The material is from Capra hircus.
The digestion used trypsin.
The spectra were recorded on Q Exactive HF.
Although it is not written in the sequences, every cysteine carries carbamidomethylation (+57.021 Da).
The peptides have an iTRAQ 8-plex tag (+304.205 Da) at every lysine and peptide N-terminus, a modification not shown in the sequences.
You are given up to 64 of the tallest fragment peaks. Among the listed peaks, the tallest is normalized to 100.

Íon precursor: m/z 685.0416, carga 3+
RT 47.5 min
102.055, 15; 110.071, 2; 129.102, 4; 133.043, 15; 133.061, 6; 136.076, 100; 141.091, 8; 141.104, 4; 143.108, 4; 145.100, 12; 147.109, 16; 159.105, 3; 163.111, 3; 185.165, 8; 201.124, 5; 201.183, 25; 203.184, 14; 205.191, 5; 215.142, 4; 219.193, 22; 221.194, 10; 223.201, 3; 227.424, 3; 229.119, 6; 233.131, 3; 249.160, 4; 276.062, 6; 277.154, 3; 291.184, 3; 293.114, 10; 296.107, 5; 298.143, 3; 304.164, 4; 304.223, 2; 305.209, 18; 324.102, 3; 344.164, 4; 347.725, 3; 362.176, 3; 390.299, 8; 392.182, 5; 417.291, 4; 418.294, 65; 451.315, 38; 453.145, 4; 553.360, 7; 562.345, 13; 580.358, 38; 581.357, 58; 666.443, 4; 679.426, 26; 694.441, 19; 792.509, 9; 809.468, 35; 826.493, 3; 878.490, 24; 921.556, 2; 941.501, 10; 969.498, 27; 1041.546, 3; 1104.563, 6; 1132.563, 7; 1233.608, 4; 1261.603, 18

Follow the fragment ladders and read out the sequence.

The precursor's neutral mass is 2052.103 Da, given m/z 685.0416 and charge 3+.

Reading the y ions from the C-terminus, with water plus a proton (19.018) as the start:
y1 451.315: +432.297 = K(+304.21)
y2 580.358: +129.043 = E
y3 679.426: +99.068 = V
y4 792.509: +113.083 = L/I
y5 921.556: +129.047 = E
From the last y ion to the whole peptide (MH+): 1131.55 = residues left unassigned

Stepping through the b ions from the N-terminus, beginning from a proton (1.007):
b1 418.294: +417.287 = L/I with the terminal +304.21
b2 581.357: +163.063 = Y
b3 694.441: +113.084 = L/I
b4 809.468: +115.027 = D
b5 969.498: +160.030 = C(+57.02)
b6 1132.563: +163.065 = Y
b7 1261.603: +129.040 = E

So the match is IYIDCYEIVEK, and its mass works out to 2052.106 Da. The steps do not tell L from I, so the letters chosen there are not shown by the ladders.

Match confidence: very high, 99%
Annotation: Imm-Y at 136.076; b1 at 418.294; b2 at 581.357; y2 at 580.358; y1 at 451.315; b4 at 809.468; b5 at 969.498; y3 at 679.426; b3 at 694.441; b7 at 1261.603; whole tag at 305.209; Imm-E at 102.055; Imm-C(cam) at 133.043; y2-H2O at 562.345; int(YE) at 293.114; a5 at 941.501; y4 at 792.509; a1 at 390.299; b6 at 1132.563; a2 at 553.360; int(DC) at 276.062; a6 at 1104.563; int(ID) at 229.119; int(CY-CO) at 296.107; int(ID-CO) at 201.124; int(YID) at 392.182; int(YI-CO) at 249.160; a3 at 666.443; int(CYE) at 453.145; a7 at 1233.608; int(YI) at 277.154; int(CY) at 324.102; y5 at 921.556